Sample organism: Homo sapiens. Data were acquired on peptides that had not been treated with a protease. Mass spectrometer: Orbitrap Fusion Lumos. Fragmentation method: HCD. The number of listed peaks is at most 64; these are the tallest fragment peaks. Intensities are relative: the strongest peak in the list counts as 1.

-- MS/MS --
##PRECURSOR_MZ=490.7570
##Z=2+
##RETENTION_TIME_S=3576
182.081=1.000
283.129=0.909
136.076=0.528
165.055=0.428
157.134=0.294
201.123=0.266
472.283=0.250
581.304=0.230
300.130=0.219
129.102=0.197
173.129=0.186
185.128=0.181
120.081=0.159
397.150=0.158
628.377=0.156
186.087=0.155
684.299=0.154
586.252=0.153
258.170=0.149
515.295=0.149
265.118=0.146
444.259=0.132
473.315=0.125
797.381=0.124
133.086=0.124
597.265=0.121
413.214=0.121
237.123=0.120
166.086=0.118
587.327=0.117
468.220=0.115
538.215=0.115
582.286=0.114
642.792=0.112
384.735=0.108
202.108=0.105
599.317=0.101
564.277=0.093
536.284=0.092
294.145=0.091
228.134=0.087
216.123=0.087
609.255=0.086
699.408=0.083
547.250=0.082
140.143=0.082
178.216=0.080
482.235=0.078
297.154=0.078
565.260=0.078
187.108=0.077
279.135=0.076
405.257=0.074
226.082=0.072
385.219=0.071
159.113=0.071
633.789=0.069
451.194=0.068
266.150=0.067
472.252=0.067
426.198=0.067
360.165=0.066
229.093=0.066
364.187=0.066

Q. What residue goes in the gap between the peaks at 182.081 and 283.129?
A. Measured gap 101.048 versus residue mass 101.048: a match to threonine (T).

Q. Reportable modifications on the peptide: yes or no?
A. No modification to report.

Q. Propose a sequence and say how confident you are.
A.
  ANNLSVVTY (confident)

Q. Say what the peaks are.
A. 136.076 is Imm-Y; 182.081 is y1; 186.087 is b2; 265.118 is y2-H2O; 283.129 is y2; 300.130 is b3; 364.187 is y3-H2O; 385.219 is a4; 413.214 is b4; 581.304 is b6-H2O; 582.286 is b6-NH3; 599.317 is b6

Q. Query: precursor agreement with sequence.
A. Taking 490.7560 as the calculated m/z, the error equals +2.0 ppm.

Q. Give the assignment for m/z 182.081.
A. The signal at m/z 182.081 is annotated y1: the last residue (Y), charge 1+.

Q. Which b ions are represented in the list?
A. b2, b3, b4 and b6.

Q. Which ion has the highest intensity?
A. That peak, m/z 182.081, is y1: the last residue (Y), charge 1+.